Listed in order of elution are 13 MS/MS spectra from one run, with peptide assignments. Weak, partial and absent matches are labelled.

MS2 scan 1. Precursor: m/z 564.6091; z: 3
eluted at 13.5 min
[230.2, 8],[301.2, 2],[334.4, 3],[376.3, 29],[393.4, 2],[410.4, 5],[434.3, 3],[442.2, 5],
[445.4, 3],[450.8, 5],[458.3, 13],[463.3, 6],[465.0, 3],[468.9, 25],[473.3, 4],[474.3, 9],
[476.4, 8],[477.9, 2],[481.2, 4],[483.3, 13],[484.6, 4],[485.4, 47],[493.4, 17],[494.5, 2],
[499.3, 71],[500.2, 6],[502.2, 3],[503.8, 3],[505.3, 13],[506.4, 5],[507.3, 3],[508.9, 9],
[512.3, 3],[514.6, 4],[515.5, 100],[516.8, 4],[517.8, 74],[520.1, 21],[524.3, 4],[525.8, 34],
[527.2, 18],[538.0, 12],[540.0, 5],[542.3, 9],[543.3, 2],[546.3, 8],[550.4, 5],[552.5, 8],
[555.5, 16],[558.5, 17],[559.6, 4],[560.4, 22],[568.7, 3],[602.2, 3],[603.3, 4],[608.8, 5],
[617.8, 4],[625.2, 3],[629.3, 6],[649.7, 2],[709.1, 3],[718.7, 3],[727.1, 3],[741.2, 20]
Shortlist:
1. [+229.1629]-LDS[+79.9663]PSRS[+79.9663]PSK[+229.1629], probability 95%
Mods: a TMT 6/10/11-plex tag on the N-terminus, phosphorylation on S3, phosphorylation on S7 and a TMT 6/10/11-plex tag on K10 | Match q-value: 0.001 | From protein: Phospholipid transfer protein C2CD2L (C2CD2L, O14523)
Peak annotations: y1 376.3, b6-H3PO4++ 434.3, b2 458.3, y2 463.3, b6-H2O++ 474.3, b6++ 483.3, y7-H3PO4++ or y6++ 485.4, b7-H3PO4++ 517.8, b3-H3PO4 527.2, y3-H2O 542.3, y3 560.4, b3 625.2

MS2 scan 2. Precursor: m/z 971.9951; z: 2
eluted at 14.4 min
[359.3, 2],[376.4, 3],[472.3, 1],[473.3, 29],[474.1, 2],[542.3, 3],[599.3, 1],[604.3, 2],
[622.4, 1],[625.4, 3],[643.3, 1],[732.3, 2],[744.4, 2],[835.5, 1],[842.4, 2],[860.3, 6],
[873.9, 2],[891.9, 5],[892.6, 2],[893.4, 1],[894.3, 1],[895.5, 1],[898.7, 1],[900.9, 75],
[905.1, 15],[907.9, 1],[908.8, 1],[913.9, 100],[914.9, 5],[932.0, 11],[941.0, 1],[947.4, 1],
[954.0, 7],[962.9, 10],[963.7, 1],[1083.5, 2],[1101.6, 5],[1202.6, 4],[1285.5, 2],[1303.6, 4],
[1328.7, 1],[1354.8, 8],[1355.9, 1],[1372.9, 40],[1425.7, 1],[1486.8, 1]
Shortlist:
1. [+229.1629]-EGSTQQLQTTS[+79.9663]PK[+229.1629], probability 98%
Mods: a TMT 6/10/11-plex tag on the N-terminus, phosphorylation on S11 and a TMT 6/10/11-plex tag on K13 | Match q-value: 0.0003 | From protein: RNA-binding protein 26 (RBM26, Q5T8P6)
Peak annotations: y1 376.4, y2 473.3, y3-H3PO4 542.3, b4 604.3, y4-H3PO4 643.3, b5 732.3, b6 860.3, prec-H2O++ 962.9, b8 1101.6, b9 1202.6, b10 1303.6, y12-H3PO4 1486.8

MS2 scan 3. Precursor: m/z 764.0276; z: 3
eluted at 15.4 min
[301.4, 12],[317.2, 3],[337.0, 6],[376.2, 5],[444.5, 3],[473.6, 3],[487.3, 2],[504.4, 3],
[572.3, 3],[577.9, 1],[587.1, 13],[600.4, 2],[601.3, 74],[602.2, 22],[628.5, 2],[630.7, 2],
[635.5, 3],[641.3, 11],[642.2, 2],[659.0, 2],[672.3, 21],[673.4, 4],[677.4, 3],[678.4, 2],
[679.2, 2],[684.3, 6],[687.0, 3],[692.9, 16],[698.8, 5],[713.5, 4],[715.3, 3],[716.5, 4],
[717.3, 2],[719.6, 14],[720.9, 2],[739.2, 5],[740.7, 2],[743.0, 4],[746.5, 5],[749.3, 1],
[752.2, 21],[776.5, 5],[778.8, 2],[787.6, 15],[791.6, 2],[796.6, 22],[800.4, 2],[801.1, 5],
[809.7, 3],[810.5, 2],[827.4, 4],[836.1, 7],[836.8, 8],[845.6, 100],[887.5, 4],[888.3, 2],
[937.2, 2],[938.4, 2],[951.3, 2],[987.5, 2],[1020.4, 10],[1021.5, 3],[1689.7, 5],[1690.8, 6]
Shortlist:
1. [+229.1629]-SPGST[+79.9663]PTT[+79.9663]PTSSQAPQK[+229.1629], probability 40%
2. [+229.1629]-SPGS[+79.9663]TPTT[+79.9663]PTSSQAPQK[+229.1629], probability 35%
3. [+229.1629]-SPGST[+79.9663]PTTPTS[+79.9663]SQAPQK[+229.1629], probability 5%
From protein: Nuclear pore complex protein Nup214 (NUP214, P35658)
Peak annotations (top candidate): y3++ 301.4, b1 317.2, y1 376.2, y2 504.4, y9++ 587.1, y3 601.3, y3 iso1 602.2, y10-H3PO4++ 628.5, b5-H3PO4 641.3, b5-H3PO4 iso1 642.2, b10++ 659.0, y4 672.3, y4 iso1 673.4, y10++ 677.4, y11-NH3++ 719.6, b5 739.2, y12++ 776.5, b14-H3PO4++ 796.6, y5 800.4, b13++ 809.7, b14++ 845.6, y6 887.5, y6 iso1 888.3, b7 937.2, b8-H3PO4 1020.4, b8-H3PO4 iso1 1021.5, b14 1689.7, b14 iso1 1690.8

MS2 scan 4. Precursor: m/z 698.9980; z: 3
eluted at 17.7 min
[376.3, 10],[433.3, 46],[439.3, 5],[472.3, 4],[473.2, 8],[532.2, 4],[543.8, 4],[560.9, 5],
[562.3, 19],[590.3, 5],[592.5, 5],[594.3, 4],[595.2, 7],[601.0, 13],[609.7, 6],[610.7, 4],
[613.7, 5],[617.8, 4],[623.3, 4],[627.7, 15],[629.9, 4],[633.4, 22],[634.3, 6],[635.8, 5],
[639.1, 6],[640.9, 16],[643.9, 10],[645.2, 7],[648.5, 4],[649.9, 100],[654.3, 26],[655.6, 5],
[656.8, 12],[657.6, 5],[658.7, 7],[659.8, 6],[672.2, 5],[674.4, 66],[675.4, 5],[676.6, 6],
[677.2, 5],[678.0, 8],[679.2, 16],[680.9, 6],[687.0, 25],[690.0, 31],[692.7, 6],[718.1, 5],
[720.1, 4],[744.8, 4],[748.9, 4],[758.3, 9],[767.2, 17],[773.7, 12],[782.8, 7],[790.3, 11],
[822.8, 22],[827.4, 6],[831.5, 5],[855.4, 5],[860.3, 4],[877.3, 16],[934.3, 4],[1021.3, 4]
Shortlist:
1. [+229.1629]-ASTTSLSGSDS[+79.9663]ETEGK[+229.1629], probability 40%
2. [+229.1629]-ASTTSLSGSDSET[+79.9663]EGK[+229.1629], probability 35%
3. [+229.1629]-ASTTSLSGS[+79.9663]DSETEGK[+229.1629], probability 25%
From protein: Cap-specific mRNA (nucleoside-2'-O-)-methyltransferase 1 (CMTR1, Q8N1G2)
Peak annotations (top candidate): y1 376.3, y2 433.3, y8-H3PO4++ 532.2, y3 562.3, b4 590.3, y9++ 609.7, b5 677.2, b13-H2O++ 758.3, b13++ 767.2, b6 790.3, b14-H2O++ 822.8, b7 877.3, b8 934.3

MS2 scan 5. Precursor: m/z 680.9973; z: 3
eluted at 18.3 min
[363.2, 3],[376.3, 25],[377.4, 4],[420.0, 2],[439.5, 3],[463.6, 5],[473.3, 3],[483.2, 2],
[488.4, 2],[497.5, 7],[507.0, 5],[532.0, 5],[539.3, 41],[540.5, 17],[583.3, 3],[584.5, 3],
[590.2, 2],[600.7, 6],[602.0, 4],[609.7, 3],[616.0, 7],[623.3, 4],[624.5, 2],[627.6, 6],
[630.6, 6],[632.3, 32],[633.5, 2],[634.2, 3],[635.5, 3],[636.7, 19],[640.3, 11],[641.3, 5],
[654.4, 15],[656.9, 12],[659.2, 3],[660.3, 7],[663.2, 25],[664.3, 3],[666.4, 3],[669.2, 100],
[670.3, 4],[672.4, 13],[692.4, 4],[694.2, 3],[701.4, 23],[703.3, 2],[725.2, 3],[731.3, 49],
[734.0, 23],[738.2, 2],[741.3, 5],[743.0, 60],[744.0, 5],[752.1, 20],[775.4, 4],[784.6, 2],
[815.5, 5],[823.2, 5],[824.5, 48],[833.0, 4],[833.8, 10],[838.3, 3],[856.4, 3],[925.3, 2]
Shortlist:
1. [+229.1629]-QLS[+79.9663]GQSTSSDTTYK[+229.1629], probability 60%
2. [+229.1629]-QLSGQSTSS[+79.9663]DTTYK[+229.1629], probability 15%
3. [+229.1629]-QLSGQSTS[+79.9663]SDTTYK[+229.1629], probability 10%
4. [+229.1629]-QLSGQST[+79.9663]SSDTTYK[+229.1629], probability 5%
From protein: Transcription factor 20 (TCF20, Q9UGU0)
Peak annotations (top candidate): y1 376.3, y1 iso1 377.4, y2 539.3, y3 640.3, y3 iso1 641.3, b11++ 701.4, y4 741.3, b12-H2O++ 743.0, b12++ 752.1, b5 823.2, b13-H2O++ 824.5, y5 856.4

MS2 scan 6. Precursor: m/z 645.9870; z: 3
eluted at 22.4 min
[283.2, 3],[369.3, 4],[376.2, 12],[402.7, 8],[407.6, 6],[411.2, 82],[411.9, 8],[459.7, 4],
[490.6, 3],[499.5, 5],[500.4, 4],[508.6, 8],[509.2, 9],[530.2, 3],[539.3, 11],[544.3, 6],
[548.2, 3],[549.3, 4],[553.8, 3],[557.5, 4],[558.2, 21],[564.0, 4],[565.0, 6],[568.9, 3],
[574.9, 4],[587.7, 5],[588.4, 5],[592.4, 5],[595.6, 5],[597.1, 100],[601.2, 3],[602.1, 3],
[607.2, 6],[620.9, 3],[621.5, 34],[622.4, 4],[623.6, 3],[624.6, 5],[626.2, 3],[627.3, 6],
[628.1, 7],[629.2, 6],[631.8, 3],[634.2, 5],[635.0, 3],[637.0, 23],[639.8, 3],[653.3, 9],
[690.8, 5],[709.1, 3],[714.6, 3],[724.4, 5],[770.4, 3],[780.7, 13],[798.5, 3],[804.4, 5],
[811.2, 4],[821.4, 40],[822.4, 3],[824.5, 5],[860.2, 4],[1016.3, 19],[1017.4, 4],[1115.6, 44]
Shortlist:
1. [+229.1629]-S[+79.9663]QSTTSDVPANYK[+229.1629], probability 35%
2. [+229.1629]-SQS[+79.9663]TTSDVPANYK[+229.1629], probability 25%
3. [+229.1629]-SQST[+79.9663]TSDVPANYK[+229.1629], probability 15%
4. [+229.1629]-SQSTT[+79.9663]SDVPANYK[+229.1629], probability 15%
From protein: TBC1 domain family member 22B (TBC1D22B, Q9NU19)
Peak annotations (top candidate): y1 376.2, y5++ 411.2, b7-H3PO4++ 459.7, y2 539.3, b8++ or b9-H3PO4++ 558.2, y3 653.3, y4 724.4, y12++ 770.4, b12++ 780.7, y5-NH3 804.4, y5 821.4, y5 iso1 822.4, b7 1016.3, b8 1115.6

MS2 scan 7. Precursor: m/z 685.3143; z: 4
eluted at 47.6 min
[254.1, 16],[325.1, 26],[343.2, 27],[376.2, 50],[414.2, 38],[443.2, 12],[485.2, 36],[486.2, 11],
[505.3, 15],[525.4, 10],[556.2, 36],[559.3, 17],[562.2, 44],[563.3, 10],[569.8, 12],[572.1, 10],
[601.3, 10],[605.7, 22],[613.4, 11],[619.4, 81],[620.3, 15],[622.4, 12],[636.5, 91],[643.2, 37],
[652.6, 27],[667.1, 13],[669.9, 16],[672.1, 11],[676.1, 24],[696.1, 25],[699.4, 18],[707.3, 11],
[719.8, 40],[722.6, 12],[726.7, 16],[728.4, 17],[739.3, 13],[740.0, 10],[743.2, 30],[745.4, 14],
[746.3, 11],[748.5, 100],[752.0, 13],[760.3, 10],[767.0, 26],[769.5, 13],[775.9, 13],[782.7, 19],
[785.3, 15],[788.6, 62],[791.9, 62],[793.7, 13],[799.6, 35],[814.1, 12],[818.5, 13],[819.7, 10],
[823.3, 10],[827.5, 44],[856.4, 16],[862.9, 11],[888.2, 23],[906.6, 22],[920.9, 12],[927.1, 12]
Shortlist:
1. [+42.0106]-AASAAAASAAAASAASGS[+79.9663]PGPGEGSAGGEK[+229.1629], probability 85%
2. [+42.0106]-AASAAAASAAAAS[+79.9663]AASGSPGPGEGSAGGEK[+229.1629], probability 5%
Mods: acetylation on the N-terminus, phosphorylation on S18 and a TMT 6/10/11-plex tag on K30 | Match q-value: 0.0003 | From protein: Transcription intermediary factor 1-beta (TRIM28, Q13263)
Peak annotations (top candidate): b4-H2O 325.1, b4 343.2, y1 376.2, b5 414.2, b6 485.2, b6 iso1 486.2, y2 505.3, b7 556.2, y3 562.2, y3 iso1 563.3, y4 619.4, y4 iso1 620.3, b16++ 622.4, y12++ 636.5, b8 643.2, y13++ 719.8, y14++ 748.5, b10 785.3, y15++ 791.9, y16++ 827.5, b11 856.4, y17++ 862.9, y18++ 906.6

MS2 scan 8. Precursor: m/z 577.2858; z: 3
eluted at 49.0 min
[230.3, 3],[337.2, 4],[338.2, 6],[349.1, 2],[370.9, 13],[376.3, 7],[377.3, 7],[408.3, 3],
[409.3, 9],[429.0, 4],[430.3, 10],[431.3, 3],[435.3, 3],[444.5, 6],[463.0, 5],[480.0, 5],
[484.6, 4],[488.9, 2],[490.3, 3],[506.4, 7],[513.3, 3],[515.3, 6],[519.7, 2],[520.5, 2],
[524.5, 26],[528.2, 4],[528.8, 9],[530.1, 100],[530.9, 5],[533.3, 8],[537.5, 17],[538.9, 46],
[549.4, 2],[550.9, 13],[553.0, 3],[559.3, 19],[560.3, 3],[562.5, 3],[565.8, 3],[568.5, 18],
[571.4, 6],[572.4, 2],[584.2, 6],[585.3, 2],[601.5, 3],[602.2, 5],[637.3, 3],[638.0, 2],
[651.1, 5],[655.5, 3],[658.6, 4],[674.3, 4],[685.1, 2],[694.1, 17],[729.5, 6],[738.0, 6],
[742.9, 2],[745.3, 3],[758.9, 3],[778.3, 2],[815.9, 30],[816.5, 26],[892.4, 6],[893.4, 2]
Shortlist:
1. [+229.1629]-S[+79.9663]RPTSFADELAAR, probability 75%
2. [+229.1629]-SRPT[+79.9663]SFADELAAR, probability 15%
3. [+229.1629]-SRPTS[+79.9663]FADELAAR, probability 10%
Peak annotations (top candidate): b5-H3PO4++ 370.9, y4 430.3, y4 iso1 431.3, b7-H3PO4++ 480.0, b7++ 528.8, b8-H3PO4++ 537.5, y5 559.3, y5 iso1 560.3, y6 674.3, b11-H3PO4++ 694.1, b12-H3PO4++ 729.5, y7 745.3, y8 892.4, y8 iso1 893.4

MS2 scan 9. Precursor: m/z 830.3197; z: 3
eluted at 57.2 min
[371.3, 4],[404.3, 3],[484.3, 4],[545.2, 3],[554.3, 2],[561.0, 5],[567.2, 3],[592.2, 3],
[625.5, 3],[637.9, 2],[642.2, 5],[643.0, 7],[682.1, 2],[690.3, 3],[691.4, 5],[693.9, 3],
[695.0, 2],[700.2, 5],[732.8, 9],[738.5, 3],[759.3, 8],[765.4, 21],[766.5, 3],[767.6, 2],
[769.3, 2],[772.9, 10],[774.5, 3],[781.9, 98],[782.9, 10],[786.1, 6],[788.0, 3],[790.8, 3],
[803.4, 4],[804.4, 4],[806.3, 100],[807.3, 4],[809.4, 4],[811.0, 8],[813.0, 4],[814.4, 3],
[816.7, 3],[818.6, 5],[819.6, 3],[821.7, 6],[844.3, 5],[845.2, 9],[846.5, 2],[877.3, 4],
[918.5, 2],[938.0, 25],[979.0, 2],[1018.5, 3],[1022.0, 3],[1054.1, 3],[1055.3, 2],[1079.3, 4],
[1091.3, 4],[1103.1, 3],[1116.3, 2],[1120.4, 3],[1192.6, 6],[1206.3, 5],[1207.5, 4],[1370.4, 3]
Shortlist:
1. [+229.1629]-S[+79.9663]MGYDDLDYGM[+15.9949]M[+15.9949]SDYGTAR, probability 75%
2. [+229.1629]-SMGY[+79.9663]DDLDYGM[+15.9949]M[+15.9949]SDYGTAR, probability 15%
From protein: Catenin delta-1 (CTNND1, O60716)
Peak annotations (top candidate): y4 404.3, b11-H3PO4++ 738.5, b5-H3PO4 765.4, b5-H3PO4 iso1 766.5, y7 769.3, b5-H2O 845.2, y10 1120.4, b8 1206.3, b8 iso1 1207.5

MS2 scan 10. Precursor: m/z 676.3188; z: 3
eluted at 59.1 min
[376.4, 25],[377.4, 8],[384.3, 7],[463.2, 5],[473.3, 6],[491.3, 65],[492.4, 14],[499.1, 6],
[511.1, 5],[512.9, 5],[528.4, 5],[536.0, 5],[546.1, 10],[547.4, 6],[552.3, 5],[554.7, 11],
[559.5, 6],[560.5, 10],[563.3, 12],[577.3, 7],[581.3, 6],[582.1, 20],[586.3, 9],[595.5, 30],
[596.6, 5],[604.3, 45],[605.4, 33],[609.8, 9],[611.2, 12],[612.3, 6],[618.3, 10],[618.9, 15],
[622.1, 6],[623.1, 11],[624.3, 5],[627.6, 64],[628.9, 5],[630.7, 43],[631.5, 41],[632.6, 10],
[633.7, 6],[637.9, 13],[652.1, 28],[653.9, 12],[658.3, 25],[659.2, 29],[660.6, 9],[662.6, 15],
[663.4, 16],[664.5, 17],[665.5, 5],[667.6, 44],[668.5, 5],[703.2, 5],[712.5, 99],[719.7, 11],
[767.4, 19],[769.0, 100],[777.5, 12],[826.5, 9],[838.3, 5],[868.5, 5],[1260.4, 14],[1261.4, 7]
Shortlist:
1. [+229.1629]-TSS[+79.9663]EASMDAAYLDK[+229.1629], probability 30%
2. [+229.1629]-TSSEAS[+79.9663]MDAAYLDK[+229.1629], probability 25%
3. [+229.1629]-TS[+79.9663]SEASMDAAYLDK[+229.1629], probability 25%
4. [+229.1629]-T[+79.9663]SSEASMDAAYLDK[+229.1629], probability 15%
From protein: ORC ubiquitin ligase 1 (OBI1, Q5W0B1)
Peak annotations (top candidate): y1 376.4, y1 iso1 377.4, y4++ 384.3, y2-H2O 473.3, y2 491.3, y2 iso1 492.4, y7++ 512.9, b9-H3PO4++ 546.1, y3-H2O or b9-H2O++ 586.3, b9++ 595.5, y3 604.3, b10++ 630.7, b11-H3PO4++ 663.4, b11-H2O++ 703.2, b11++ 712.5, b12-H3PO4++ 719.7, y4 767.4, b12++ 769.0, b13-H3PO4++ 777.5, b13++ 826.5, y5 838.3, b10 1260.4, b10 iso1 1261.4

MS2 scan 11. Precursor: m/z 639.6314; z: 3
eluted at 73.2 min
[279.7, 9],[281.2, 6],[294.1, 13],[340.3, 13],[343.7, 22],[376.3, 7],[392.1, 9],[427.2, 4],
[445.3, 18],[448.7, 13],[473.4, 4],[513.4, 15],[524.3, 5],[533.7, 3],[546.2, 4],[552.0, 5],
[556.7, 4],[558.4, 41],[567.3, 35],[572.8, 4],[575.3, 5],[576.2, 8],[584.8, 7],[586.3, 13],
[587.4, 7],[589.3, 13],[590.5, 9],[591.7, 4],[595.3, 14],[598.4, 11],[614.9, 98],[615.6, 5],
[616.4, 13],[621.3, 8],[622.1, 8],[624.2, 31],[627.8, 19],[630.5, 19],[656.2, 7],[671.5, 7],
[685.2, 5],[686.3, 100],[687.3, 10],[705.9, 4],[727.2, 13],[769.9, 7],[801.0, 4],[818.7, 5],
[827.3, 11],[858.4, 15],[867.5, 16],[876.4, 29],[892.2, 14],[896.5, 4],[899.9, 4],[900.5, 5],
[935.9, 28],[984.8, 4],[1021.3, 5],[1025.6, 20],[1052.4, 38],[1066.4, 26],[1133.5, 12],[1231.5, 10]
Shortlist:
1. [+229.1629]-TNLQPLESTQS[+79.9663]QDF, probability 80%
2. [+229.1629]-TNLQPLEST[+79.9663]QSQDF, probability 15%
3. [+229.1629]-TNLQPLES[+79.9663]TQSQDF, probability 5%
From protein: DNA replication complex GINS protein PSF2 (GINS2, Q9Y248)
Peak annotations (top candidate): y2 281.2, y3-NH3 or b5++ 392.1, b2-H2O 427.2, b2 445.3, b7++ 513.4, b3 558.4, y4 576.2, b9-H2O++ 598.4, b4 686.3, b4 iso1 687.3, b11-H3PO4++ 705.9, b12-H3PO4++ 769.9, b13-H3PO4++ 827.3, b13-H2O++ 867.5, b13++ 876.4, y7 892.2, b6 896.5, y8 1021.3, b7 1025.6, y10-H3PO4 1133.5, y10 1231.5

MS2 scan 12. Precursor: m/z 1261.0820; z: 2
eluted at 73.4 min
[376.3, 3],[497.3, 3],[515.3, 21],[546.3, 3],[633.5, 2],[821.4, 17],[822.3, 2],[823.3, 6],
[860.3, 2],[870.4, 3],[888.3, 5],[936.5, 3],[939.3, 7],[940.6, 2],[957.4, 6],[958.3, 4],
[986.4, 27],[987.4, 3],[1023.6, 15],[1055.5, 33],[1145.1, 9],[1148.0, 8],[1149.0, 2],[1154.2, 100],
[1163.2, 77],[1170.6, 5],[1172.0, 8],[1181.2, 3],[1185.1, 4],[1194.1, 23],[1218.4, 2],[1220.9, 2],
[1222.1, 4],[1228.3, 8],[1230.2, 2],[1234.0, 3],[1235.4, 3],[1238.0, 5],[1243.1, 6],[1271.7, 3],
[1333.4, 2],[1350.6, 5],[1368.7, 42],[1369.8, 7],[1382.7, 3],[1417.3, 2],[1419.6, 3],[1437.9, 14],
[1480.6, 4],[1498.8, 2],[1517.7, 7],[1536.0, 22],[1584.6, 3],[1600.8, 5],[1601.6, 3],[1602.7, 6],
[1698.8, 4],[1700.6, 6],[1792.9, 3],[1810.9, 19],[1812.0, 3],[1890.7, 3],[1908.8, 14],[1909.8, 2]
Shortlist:
1. [+229.1629]-ESS[+79.9663]PLYS[+79.9663]PTFSDSTSAVK[+229.1629], probability 85%
2. [+229.1629]-ES[+79.9663]SPLYS[+79.9663]PTFSDSTSAVK[+229.1629], probability 15%
Mods: a TMT 6/10/11-plex tag on the N-terminus, phosphorylation on S3, phosphorylation on S7 and a TMT 6/10/11-plex tag on K18 | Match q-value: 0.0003 | From protein: Microtubule-associated protein 1B (MAP1B, P46821)
Peak annotations (top candidate): y1 376.3, b3-H3PO4 515.3, y3 546.3, y4 633.5, y6 821.4, y6 iso1 822.3, b5 823.3, b6-H3PO4 888.3, y7 936.5, b6 986.4, b6 iso1 987.4, y8 1023.6, b7-H3PO4 1055.5, y9 1170.6, y10 1271.7, b9-H2O 1333.4, y11-H2O 1350.6, y11 1368.7, y11 iso1 1369.8, b10-H2O 1480.6, y12-H2O 1517.7, y13-H3PO4 1600.8, y13-H3PO4 iso1 1601.6, b12-H3PO4 1602.7, y13 1698.8, b12 1700.6, y15-H3PO4 1810.9, y15-H3PO4 iso1 1812.0, y15 1908.8, y15 iso1 1909.8

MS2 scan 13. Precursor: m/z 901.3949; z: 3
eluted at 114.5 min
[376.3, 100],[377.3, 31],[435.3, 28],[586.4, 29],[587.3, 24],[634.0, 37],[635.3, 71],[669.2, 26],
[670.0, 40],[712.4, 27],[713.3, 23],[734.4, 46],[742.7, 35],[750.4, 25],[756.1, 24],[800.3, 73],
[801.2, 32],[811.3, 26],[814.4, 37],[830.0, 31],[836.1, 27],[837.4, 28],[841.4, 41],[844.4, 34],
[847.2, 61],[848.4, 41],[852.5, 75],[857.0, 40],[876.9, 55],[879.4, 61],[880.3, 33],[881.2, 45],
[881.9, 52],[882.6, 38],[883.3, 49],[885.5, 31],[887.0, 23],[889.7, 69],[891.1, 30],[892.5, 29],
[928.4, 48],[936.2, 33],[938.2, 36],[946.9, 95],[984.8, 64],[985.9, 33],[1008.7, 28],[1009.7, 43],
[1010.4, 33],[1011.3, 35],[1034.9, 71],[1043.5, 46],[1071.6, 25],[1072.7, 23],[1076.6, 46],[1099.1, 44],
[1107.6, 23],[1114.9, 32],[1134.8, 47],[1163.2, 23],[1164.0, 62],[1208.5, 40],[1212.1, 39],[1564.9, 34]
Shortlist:
1. [+229.1629]-FLGS[+79.9663]DLES[+79.9663]EDDEELVEAFLR, probability 90%
Mods: a TMT 6/10/11-plex tag on the N-terminus, phosphorylation on S4 and phosphorylation on S8 | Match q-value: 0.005 | From protein: Coiled-coil domain-containing protein 8 (CCDC8, Q9H0W5)
Peak annotations: y3 435.3, y5 635.3, y6 734.4, b11-H3PO4++ 750.4, b5-H2O 811.3, b6-H3PO4 844.4, y7 847.2, y7 iso1 848.4, b13-H3PO4++ 879.4, y14++ 881.2, b13++ 928.4, b14++ 984.8, b15++ 1034.9, b7 1071.6, b16++ 1099.1, b17++ 1134.8, y19++ 1163.2, b18++ 1208.5

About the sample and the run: Species sampled: Homo sapiens. The study examines how short (3 h) amino acid withdrawal remodels the phosphoproteome of cytosolic and nuclear fractions of HEK293T cells. Fractionated samples from fed and starved cells were combined by TMT labelling, enriched for phosphopeptides and split into high-pH fractions. Sample conditions: strain: HEK293T; material: cells; extract: phosphopeptide enrichment (Fe-NTA); fraction: 4. Enzyme used for proteolysis: trypsin. Data were collected with CID fragmentation on Orbitrap Fusion Lumos. MS2 resolution: low (0.5 m/z tolerance).